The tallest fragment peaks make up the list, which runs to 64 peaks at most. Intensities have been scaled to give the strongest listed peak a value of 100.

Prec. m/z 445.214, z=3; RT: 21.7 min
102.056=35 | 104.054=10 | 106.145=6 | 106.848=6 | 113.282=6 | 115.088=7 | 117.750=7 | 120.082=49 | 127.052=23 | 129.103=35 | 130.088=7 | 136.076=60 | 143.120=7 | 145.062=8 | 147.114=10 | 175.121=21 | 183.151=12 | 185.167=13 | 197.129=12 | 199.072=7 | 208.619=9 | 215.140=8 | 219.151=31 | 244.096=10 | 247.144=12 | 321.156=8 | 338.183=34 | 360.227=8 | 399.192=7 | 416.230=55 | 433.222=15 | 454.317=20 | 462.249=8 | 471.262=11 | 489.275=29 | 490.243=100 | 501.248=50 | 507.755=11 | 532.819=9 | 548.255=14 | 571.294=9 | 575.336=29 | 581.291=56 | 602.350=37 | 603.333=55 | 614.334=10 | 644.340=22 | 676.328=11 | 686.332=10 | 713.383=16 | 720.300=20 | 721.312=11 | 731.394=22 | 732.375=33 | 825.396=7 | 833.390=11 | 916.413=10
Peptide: GDFREDLYYR [high]
Mods: none; Formula: C60H84N16O19; Theoretical neutral mass: 1332.6099 Da; Explained intensity: 32%; Bonds covered: 6 of 9; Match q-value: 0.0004; Precursor neutral mass: 1332.620 Da; Stretches of unproven order: G1-D2, R4-D6
Annotated peaks: 102.056 is immonium E, 120.082 is immonium F, 136.076 is immonium Y, 145.062 is a(2), 175.121 is y(1), 321.156 is y(2)-NH3, 338.183 is y(2), 501.248 is y(3), 507.755 is y(7)^2+, 581.291 is y(8)^2+, 614.334 is y(4), 720.300 is b(6), 833.390 is b(7)
Apparently also in the isolation window: RFEGLEIENVK [z=3] - 147.114 is y(1), 360.227 is y(3), 433.222 is b(3), 490.243 is b(4), 602.350 is y(5), 731.394 is y(6), 732.375 is b(6)

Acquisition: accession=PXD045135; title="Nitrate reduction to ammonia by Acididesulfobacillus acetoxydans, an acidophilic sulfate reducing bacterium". In terms of species, the sample is from Acididesulfobacillus acetoxydans. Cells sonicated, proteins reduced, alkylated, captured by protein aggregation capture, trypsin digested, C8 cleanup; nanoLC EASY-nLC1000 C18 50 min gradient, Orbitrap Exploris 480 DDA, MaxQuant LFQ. Sample details: strain: DSM 29876; material: cells; medium: anoxic basal medium with glycerol and yeast extract; time: mid-exponential phase; treatment: nitrate as electron acceptor (20 mM nitrate). Protein digestion was performed with trypsin. Mass spectrometer: Orbitrap Exploris 480. Fragmentation method: HCD.